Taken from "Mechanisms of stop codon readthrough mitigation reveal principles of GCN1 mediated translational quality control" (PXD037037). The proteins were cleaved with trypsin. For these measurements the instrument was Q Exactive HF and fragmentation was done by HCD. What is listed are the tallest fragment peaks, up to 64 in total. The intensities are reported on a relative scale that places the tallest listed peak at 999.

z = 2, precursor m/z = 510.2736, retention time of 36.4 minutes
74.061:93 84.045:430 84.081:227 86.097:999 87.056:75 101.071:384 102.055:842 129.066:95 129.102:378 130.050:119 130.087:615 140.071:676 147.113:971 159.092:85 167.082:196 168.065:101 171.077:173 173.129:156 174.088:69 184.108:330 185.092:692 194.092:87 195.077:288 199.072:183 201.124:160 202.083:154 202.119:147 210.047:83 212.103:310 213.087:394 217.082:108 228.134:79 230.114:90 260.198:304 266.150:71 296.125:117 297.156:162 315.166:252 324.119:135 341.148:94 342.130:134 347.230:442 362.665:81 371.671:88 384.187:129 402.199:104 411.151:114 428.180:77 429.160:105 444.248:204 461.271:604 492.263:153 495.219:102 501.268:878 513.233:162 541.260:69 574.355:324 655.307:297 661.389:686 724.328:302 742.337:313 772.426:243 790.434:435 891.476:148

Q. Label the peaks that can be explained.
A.
147.11: y1
260.20: y2
347.23: y3
461.27: y4
574.36: y5
661.39: y6
790.43: y7
891.48: y8
230.11: b2
129.10: y1-H2O
130.09: y1-NH3
444.25: y4-NH3
772.43: y7-H2O
212.10: b2-H2O
213.09: b2-NH3
341.15: b3-H2O
342.13: b3-NH3
428.18: b4-H2O
429.16: b4-NH3
541.26: b5-H2O
655.31: b6-H2O
742.34: b7-H2O
101.07: a1
202.12: a2
501.27: p-H2O++
173.13: internal SL-CO
174.09: internal NS-CO
199.07: internal ES-H2O
201.12: internal SL
202.08: internal NS
217.08: internal ES
228.13: internal LN
297.16: internal SLN-H2O
315.17: internal SLN
402.20: internal SLNS
74.06: imm T
84.05: imm E-H2O
84.08: imm K-NH3
86.10: imm L/I
87.06: imm N
102.06: imm E

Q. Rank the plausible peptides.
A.
#1 QTESLNSIK (0.99)